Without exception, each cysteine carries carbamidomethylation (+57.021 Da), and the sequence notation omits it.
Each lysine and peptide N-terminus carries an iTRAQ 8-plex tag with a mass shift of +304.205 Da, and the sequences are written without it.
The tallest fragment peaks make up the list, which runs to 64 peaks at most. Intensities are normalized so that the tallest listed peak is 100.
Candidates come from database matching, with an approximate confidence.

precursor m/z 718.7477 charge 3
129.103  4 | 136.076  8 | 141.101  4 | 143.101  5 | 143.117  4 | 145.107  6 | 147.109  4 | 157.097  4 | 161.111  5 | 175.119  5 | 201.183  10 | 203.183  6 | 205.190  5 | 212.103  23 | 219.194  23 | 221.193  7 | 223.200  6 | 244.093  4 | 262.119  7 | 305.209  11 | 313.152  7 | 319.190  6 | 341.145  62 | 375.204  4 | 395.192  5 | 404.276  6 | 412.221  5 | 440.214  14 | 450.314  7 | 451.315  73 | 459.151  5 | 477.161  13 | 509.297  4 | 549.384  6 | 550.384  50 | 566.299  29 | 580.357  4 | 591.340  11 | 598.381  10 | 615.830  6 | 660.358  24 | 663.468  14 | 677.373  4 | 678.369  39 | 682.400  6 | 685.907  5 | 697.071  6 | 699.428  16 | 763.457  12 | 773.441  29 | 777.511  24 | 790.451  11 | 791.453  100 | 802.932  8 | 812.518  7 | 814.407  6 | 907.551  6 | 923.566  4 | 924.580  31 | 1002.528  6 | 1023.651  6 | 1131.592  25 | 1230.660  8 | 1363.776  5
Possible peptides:
- GGTASIPNEVFNLVK: confident
Mods: only the fixed ones; Chemical formula: C83[13C]14H160N24[15N]2O28; Calculated monoisotopic mass: 2153.2306 Da; Precursor mass error: -4.3 ppm; Share of listed intensity explained: 68%; Backbone bonds with an ion: 9 of 14; Species: Phaeodactylum tricornutum; Measured neutral mass: 2153.221 Da; Residues the ladder does not order: G1-A4, P7-E9
Assigned peaks: internal PN = 212.103 | internal NE = 244.093 | internal FN = 262.119 | intact tag = 305.209 | internal PNE = 341.145 | internal FNL = 375.204 | internal SIPN = 412.221 | internal PNEV = 440.214 | y1 = 451.315 | y2 = 550.384 | b4 = 591.340 | b5-H2O = 660.358 | y3 = 663.468 | b5 = 678.369 | y9^2 = 682.400 | a6 = 763.457 | b6-H2O = 773.441 | y4 = 777.511 | b6 = 791.453 | y5-NH3 = 907.551 | y5 = 924.580 | y6 = 1023.651 | b9 = 1131.592 | b10 = 1230.660 | y9 = 1363.776

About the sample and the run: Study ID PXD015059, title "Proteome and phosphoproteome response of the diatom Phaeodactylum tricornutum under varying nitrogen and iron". The sample comes from Phaeodactylum tricornutum. Sample conditions: material: cells. The protease used was trypsin. Data acquired on LTQ Orbitrap Velos.